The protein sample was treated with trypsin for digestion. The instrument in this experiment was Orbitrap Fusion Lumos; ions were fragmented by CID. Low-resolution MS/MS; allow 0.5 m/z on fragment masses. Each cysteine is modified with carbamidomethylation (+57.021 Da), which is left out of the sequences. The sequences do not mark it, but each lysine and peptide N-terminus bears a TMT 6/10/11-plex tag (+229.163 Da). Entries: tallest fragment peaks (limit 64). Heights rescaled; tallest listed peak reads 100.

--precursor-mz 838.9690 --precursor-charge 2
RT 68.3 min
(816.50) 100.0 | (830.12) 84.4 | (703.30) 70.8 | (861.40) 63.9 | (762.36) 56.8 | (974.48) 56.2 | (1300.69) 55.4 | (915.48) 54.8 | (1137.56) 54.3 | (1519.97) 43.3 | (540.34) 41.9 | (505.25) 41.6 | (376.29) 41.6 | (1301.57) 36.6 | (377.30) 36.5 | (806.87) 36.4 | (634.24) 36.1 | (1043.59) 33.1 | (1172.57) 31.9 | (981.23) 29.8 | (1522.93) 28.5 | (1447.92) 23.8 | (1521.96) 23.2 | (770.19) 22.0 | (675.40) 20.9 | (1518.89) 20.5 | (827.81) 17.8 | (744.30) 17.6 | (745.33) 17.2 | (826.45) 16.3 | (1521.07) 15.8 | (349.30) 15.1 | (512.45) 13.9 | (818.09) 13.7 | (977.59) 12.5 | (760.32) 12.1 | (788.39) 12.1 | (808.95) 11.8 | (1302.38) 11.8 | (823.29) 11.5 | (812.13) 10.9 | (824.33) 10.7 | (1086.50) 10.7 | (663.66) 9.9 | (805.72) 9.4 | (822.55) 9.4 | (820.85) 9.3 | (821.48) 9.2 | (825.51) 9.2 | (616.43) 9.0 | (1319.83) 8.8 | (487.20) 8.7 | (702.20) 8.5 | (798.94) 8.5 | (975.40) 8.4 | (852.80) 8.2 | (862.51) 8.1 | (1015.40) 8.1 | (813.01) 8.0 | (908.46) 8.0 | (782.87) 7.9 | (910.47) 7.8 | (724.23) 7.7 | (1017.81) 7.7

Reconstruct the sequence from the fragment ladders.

For precursor m/z 838.9690 and charge 2+: neutral mass 1675.923 Da.

From a start of water plus a proton (19.018), the y ions read from the C-terminal end:
y1 376.29: +357.27 = K(+229.16)
y2 505.25: +128.96 = E
y3 634.24: +128.99 = E
y4 762.36: +128.12 = Q
y5 861.40: +99.04 = V
y6 974.48: +113.08 = L/I
y7 1137.56: +163.08 = Y
y8 1300.69: +163.13 = Y
Between the last y ion and the whole peptide (MH+): 376.24 = F with the terminal +229.16

The b-ion series, read from the N-terminus, with a start of 1.007 (one proton):
b2 540.34: +539.33 = possibly F + Y, or M(+15.99) + Y, after taking off the terminal +229.16 (order not shown)
b3 703.30: +162.96 = Y
b4 816.50: +113.20 = L/I
b5 915.48: +98.98 = V
b6 1043.59: +128.11 = Q
b7 1172.57: +128.98 = E
Delta (MH+ - H2O - last b): 486.35 = possibly E + K(+229.16) (order not shown)

The peptide assignment is FYYIVQEEK, for which the calculated mass is 1675.923 Da. The steps do not tell L from I, so the letters chosen there are not shown by the ladders.

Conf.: 99%
Interpreted peaks: [(349.30, "a1"), (376.29, "y1"), (505.25, "y2"), (540.34, "b2"), (634.24, "y3"), (675.40, "a3"), (703.30, "b3"), (762.36, "y4"), (788.39, "a4"), (816.50, "b4"), (830.12, "precursor-H2O^2"), (861.40, "y5"), (862.51, "y5+i"), (915.48, "b5"), (974.48, "y6"), (975.40, "y6+i"), (1043.59, "b6"), (1137.56, "y7"), (1172.57, "b7"), (1300.69, "y8")]